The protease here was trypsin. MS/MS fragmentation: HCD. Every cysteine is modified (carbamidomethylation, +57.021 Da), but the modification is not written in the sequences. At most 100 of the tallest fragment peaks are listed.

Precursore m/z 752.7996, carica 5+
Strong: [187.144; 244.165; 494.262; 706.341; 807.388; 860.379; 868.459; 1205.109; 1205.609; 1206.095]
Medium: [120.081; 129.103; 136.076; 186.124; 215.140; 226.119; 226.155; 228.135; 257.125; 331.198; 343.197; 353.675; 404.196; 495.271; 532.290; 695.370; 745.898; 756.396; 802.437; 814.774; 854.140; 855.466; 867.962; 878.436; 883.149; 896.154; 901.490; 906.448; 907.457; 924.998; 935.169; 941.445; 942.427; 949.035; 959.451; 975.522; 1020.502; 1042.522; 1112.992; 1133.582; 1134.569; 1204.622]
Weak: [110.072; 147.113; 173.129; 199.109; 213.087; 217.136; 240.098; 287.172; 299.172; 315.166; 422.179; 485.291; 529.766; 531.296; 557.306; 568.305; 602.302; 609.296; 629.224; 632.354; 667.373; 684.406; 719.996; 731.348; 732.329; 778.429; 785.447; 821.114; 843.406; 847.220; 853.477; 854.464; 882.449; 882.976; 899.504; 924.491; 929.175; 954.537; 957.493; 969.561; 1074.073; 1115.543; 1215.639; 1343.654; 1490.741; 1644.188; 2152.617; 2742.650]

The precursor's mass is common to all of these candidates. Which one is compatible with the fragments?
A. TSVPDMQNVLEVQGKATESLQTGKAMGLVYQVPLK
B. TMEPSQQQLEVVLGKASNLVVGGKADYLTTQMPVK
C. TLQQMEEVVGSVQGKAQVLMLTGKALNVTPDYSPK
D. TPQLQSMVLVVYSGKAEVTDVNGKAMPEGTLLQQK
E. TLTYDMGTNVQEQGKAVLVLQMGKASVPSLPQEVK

The answer is C. b and y ions that find a matching peak: 1 for A, 1 for B, 28 for C, 5 for D and 2 for E.

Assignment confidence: almost certain, 99%
Fragment assignments: 129.103 (y1-H2O); 136.076 (Y immonium); 147.113 (y1); 186.124 (internal GK); 187.144 (a2); 199.109 (internal TP); 213.087 (internal PD); 215.140 (b2); 226.155 (y2-H2O); 228.135 (internal VQ); 244.165 (y2); 257.125 (internal QQ); 287.172 (internal TGK); 299.172 (internal AQV); 315.166 (internal SVQ); 331.198 (y3); 343.197 (b3); 353.675 (y6 2+); 404.196 (y7 2+); 494.262 (y4); 602.302 (b5); 609.296 (y5); 695.370 (y13 2+); 706.341 (y6); 731.348 (b6); 745.898 (y14 2+); 802.437 (y15 2+); 807.388 (y7); 853.477 (y24 3+); 860.379 (b7); 867.962 (y16 2+); 868.459 (y16 2+ isotope); 901.490 (y26 3+); 906.448 (y8); 907.457 (b17 2+); 924.491 (y17 2+); 941.445 (b8-H2O); 942.427 (b8-NH3); 959.451 (b8); 1020.502 (y9); 1115.543 (b10); 1133.582 (y10); 1204.622 (y11)